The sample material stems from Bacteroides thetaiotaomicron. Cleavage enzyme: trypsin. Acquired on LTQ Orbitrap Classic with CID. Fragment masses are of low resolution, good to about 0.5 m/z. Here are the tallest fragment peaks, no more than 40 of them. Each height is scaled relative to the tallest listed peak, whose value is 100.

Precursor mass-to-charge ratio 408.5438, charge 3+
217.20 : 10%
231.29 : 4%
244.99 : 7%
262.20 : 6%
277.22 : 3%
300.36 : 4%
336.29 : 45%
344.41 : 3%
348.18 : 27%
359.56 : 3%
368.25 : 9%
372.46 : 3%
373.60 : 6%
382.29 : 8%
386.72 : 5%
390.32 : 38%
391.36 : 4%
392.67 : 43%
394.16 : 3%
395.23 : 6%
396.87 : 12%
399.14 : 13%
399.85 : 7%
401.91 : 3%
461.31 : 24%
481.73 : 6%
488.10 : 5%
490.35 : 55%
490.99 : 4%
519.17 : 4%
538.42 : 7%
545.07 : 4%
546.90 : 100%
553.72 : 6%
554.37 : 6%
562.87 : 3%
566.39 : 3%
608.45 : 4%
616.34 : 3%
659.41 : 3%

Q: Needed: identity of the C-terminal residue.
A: R = arginine.

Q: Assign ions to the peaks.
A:
m/z 217.20: a2
m/z 262.20: y2
m/z 382.29: b6²⁺
m/z 390.32: y3
m/z 391.36: y3 iso1
m/z 461.31: y4
m/z 490.35: y8²⁺
m/z 546.90: y9²⁺
m/z 608.45: y5
m/z 616.34: b5

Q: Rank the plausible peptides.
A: MLKDQFAQSR
Estimated probability: 99%

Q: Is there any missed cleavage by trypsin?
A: Total missed: 1 (after K3).

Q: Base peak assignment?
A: The peak at m/z 546.90 is y9²⁺: the last 9 residues (LKDQFAQSR), charge 2+.

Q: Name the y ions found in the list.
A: y2, y3, y4, y5, y8 and y9.